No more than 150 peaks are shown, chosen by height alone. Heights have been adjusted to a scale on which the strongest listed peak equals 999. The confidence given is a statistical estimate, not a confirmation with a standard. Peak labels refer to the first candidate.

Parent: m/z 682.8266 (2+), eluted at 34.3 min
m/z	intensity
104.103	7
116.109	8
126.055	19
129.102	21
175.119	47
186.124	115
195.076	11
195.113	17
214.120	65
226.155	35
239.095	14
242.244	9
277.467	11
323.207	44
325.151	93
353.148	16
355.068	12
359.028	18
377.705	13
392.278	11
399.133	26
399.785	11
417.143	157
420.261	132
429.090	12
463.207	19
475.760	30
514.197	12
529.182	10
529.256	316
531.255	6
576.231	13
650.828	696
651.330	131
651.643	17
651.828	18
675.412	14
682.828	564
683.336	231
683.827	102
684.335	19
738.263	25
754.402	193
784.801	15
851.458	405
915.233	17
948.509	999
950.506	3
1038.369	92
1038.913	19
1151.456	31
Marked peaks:
  175.12 y1
  195.08 b2-18
  195.11 internal-PP
  226.16 internal-PK
  323.21 internal-PPK
  353.15 b4-64
  377.71 y6(2+)
  399.13 b4-18
  417.14 b4
  420.26 internal-PPPK
  514.20 b5
  529.26 y4
  650.83 precursor-64(2+)
  651.33 precursor-64(2+)+i
  651.83 precursor-64(2+)+2i
  682.83 precursor(2+)
  683.34 precursor(2+)+i
  754.40 y6
  851.46 y7
  948.51 y8
Sequences that fit:
1. (pyro)-QTGM(ox)PPPKPPC(cam)R (90%)
Theoretical neutral mass: 1363.6377 Da
Matched intensity: 83%
Bond coverage: 5 of 11
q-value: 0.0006
From protein: GH11706p (Dmel\CG14355, Q9VFM5)
Residues: 268-279
Order not fixed by the main ion series: Q1-M4, P7-K8, P9-C11

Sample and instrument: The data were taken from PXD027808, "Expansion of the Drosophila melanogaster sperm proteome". Biological source: Drosophila melanogaster. Sample details: strain: w1118; material: sperm from seminal vesicles; time: 7 days old; medium: cornmeal medium. Peptides were produced with trypsin as the protease. Analysis was carried out on Q Exactive.